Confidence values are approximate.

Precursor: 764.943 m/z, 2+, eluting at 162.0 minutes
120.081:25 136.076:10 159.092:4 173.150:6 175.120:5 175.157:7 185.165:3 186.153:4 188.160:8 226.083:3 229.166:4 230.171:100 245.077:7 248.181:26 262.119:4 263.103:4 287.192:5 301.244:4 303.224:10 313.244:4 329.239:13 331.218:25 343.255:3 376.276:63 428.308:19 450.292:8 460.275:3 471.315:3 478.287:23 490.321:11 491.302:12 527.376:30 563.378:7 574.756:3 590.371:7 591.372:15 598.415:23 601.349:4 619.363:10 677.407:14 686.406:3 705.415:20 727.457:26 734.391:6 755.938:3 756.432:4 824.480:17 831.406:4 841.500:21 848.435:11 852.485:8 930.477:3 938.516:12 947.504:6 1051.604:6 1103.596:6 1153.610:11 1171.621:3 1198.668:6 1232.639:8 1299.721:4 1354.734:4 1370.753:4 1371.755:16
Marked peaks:
120.081  immonium F
230.171  intact tag
303.224  a1
331.218  b1
376.276  y1
450.292  a2
460.275  b2-H2O
478.287  b2
491.302  y2
563.378  a3
590.371  y3
591.372  b3
677.407  y4
705.415  b4
755.938  prec-H2O 2+
756.432  prec-NH3 2+
824.480  y5
852.485  b5
938.516  y6
1051.604  y7
1153.610  b8
1198.668  y8
Suggested sequence: [+229.1629]-TFLNFSVDK[+229.1629] (almost certain)
Modifications: a TMT 6/10/11-plex tag on the N-terminus and a TMT 6/10/11-plex tag on K9
Theoretical neutral mass: 1527.8703 Da
Share of listed intensity explained: 53%
Cleavages seen: 8 of 8
Neutral mass: 1527.871 Da

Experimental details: The sample was sourced from Homo sapiens. Enzyme: trypsin. Instrument: Q Exactive; fragmentation: HCD.